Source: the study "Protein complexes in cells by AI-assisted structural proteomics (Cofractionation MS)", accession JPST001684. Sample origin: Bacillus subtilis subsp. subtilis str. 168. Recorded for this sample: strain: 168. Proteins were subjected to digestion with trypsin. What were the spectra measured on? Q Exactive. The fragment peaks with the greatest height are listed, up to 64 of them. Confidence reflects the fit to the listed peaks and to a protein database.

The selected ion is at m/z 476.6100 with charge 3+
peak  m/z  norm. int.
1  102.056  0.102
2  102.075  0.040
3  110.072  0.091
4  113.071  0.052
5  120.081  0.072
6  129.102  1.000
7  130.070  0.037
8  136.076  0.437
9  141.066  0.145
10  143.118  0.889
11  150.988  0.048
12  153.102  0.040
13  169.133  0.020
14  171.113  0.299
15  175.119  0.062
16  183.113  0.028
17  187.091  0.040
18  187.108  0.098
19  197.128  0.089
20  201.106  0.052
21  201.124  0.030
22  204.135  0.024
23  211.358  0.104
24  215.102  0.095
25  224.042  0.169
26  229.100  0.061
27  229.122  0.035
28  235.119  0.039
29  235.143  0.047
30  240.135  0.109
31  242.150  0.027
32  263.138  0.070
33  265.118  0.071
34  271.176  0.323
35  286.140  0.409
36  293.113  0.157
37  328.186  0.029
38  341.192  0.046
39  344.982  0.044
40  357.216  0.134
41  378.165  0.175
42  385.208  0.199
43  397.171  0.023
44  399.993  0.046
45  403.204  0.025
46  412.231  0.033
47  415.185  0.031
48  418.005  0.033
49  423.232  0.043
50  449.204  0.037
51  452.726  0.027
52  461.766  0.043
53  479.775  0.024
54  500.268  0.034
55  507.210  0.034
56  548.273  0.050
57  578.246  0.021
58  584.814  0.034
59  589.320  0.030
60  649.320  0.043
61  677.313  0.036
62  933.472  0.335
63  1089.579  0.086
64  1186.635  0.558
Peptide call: LKPMISALGGERR
Confidence: 0.90
Intensity explained: 12%; Cleavages seen: 5 of 12; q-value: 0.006; From protein: Isochorismate synthase MenF (menF, P23973); Location: 459-471; Order taken from the database: L1-K2, S6-R12
Matched peaks: y11 at 1186.635, imm E at 102.056, y10 at 1089.579, y1 at 175.119, y8 2+ at 423.232, y11-H2O 2+ at 584.814, y9 2+ at 479.775